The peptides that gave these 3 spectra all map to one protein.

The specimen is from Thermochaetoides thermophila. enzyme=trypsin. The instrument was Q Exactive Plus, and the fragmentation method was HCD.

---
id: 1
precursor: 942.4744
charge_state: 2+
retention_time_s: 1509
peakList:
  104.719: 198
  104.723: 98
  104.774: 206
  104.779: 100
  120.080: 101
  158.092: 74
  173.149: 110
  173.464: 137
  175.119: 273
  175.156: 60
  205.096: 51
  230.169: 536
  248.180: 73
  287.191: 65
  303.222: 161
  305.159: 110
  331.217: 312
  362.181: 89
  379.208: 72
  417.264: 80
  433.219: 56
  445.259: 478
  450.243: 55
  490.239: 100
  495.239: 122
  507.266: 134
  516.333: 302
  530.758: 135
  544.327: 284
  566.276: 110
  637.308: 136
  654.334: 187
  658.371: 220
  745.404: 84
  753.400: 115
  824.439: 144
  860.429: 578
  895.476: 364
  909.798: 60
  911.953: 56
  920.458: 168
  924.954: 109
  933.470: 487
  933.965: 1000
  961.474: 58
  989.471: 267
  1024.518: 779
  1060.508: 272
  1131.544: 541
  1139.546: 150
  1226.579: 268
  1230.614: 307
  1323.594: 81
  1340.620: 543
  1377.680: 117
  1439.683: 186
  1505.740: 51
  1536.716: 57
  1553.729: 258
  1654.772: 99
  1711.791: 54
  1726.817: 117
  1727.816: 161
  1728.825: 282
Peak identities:
- immonium F, 120.080
- y1-NH3, 158.092
- y1, 175.119
- internal FG, 205.096
- intact tag, 230.169
- a1, 303.222
- y2-NH3, 305.159
- b1, 331.217
- y3-NH3, 362.181
- y3, 379.208
- a2, 417.264
- y4-NH3, 433.219
- b2, 445.259
- y4, 450.243
- y5-NH3, 490.239
- y5, 507.266
- a3, 516.333
- b3, 544.327
- y6-NH3, 637.308
- y6, 654.334
- b4, 658.371
- b5, 745.404
- y7, 753.400
- y8, 824.439
- b6, 860.429
- y9, 895.476
- prec-H2O++, 933.470
- prec-NH3++, 933.965
- a7, 961.474
- b7, 989.471
- y10, 1024.518
- b8, 1060.508
- b9, 1131.544
- y11, 1139.546
- y12, 1226.579
- b10, 1230.614
- y13-NH3, 1323.594
- y13, 1340.620
- b11, 1377.680
- y14, 1439.683
- b13, 1505.740
- y15-NH3, 1536.716
- y15, 1553.729
Best candidate: (+229.16)-TNVNSDEAAVFGAGFR 99%

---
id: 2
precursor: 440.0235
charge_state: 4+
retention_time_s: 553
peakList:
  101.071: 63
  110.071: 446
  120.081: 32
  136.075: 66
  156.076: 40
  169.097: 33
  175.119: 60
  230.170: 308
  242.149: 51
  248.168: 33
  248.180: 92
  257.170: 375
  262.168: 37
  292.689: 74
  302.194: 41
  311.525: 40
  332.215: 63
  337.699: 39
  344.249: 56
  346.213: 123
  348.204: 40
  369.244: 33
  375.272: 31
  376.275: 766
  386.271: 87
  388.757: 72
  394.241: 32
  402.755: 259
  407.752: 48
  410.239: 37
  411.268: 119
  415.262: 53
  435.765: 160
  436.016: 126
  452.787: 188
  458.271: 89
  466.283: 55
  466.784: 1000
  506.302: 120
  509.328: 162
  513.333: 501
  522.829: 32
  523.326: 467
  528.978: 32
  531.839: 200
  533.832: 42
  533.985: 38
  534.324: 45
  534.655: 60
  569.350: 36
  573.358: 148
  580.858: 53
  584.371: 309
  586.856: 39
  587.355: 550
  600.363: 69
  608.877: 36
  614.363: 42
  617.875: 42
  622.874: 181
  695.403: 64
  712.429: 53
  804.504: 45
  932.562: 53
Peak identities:
- immonium Q, 101.071
- immonium H, 110.071
- internal PA, 169.097
- intact tag, 230.170
- internal LQ, 242.149
- y2++, 257.170
- b2++, 262.168
- y3++, 292.689
- b6+++, 311.525
- b4-NH3++, 337.699
- b4++, 346.213
- y4-NH3++, 348.204
- y1, 376.275
- b1, 386.271
- b5-NH3++, 394.241
- b5++, 402.755
- internal PALQ, 410.239
- prec-NH3++++, 435.765
- prec-NH3++++ 13C, 436.016
- b6-NH3++, 458.271
- b6++, 466.784
- b2-NH3, 506.302
- y2, 513.333
- b2, 523.326
- y7++, 533.832
- y8++, 569.350
- y3, 584.371
- b8++, 587.355
- b9-NH3++, 614.363
- y9++, 617.875
- b9++, 622.874
- y4-NH3, 695.403
- y4, 712.429
- b5, 804.504
- b6, 932.562
Best candidate: (+229.16)-RHPALQLQAHK(+229.16) 99%

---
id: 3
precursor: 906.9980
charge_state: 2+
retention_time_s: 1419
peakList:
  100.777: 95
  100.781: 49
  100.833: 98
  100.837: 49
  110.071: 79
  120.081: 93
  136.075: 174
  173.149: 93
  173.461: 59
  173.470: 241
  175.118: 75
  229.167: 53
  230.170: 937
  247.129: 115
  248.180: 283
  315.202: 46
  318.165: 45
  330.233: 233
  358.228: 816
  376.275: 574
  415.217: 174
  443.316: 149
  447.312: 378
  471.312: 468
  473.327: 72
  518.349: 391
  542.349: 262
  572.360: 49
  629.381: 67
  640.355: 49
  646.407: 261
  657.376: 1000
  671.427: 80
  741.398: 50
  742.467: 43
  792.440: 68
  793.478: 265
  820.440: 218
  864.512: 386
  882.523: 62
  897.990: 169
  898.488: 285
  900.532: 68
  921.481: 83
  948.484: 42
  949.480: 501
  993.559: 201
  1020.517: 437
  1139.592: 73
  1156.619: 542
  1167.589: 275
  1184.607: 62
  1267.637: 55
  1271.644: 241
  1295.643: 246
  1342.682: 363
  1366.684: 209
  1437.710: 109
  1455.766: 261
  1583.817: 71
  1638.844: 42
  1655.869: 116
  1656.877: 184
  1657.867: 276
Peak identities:
- immonium F, 120.081
- immonium Y, 136.075
- intact tag, 230.170
- a1, 330.233
- b1, 358.228
- y1, 376.275
- a2, 443.316
- y2, 447.312
- b2, 471.312
- y3, 518.349
- b3, 542.349
- y4-NH3, 629.381
- b4-NH3, 640.355
- y4, 646.407
- b4, 657.376
- a5, 792.440
- y5, 793.478
- b5, 820.440
- y6, 864.512
- prec-H2O++, 897.990
- prec-NH3++, 898.488
- a6, 921.481
- b6, 949.480
- y7, 993.559
- b7, 1020.517
- y8-NH3, 1139.592
- y8, 1156.619
- b8, 1167.589
- y9, 1271.644
- b9, 1295.643
- y10, 1342.682
- b10, 1366.684
- b11, 1437.710
- y11, 1455.766
Best candidate: (+229.16)-QIADYEAFQAAK(+229.16) 99%

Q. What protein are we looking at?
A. Heat shock protein 70-like protein (CTHT_0015230, G0S1X9, Chaetomium thermophilum).

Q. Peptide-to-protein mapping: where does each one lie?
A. RHPALQLQAHK (122-132), TNVNSDEAAVFGAGFR (427-442), QIADYEAFQAAK (805-816).

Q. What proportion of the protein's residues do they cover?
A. The peptides include 39 of the 1037 residues of the protein (4%).